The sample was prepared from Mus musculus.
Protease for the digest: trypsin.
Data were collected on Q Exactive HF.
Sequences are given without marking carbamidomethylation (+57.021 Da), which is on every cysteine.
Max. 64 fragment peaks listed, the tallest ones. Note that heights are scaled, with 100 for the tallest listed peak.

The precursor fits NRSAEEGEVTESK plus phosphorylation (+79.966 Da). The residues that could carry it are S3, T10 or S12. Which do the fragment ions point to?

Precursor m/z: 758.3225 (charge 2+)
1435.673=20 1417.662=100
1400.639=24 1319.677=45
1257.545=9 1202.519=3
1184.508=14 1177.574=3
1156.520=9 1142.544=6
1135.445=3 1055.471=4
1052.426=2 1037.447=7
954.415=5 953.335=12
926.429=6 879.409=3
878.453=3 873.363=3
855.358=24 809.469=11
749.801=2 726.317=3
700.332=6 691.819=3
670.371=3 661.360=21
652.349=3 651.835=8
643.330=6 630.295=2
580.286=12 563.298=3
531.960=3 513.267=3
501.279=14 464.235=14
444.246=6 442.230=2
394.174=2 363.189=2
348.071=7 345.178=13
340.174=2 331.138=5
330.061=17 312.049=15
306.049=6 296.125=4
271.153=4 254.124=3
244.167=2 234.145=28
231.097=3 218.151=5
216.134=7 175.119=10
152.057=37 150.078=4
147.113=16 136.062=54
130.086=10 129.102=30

Checked against y4 at 464.235, y5 at 563.298 and b8 at 953.335: S3 fits, no fit for T10. The ion evidence from y2 at 234.145, y4 at 464.235 and b8 at 953.335 matches a modified S3 and not a modification on S12. The peptide is NRS[Phospho]AEEGEVTESK, with the modification on S3.

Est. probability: 99%
Assigned peaks: {"129.102": "y1-H2O", "234.145": "y2", "855.358": "b8-H3PO4", "147.113": "y1", "464.235": "y4", "1184.508": "b11-H3PO4", "345.178": "y3-H2O", "953.335": "b8", "130.086": "y1-NH3", "216.134": "y2-H2O", "271.153": "b2", "1055.471": "b10-H3PO4", "563.298": "y5", "1135.445": "b10-H2O", "726.317": "b7-H3PO4", "254.124": "b2-NH3", "749.801": "p-NH3++", "363.189": "y3", "340.174": "b3-H3PO4"}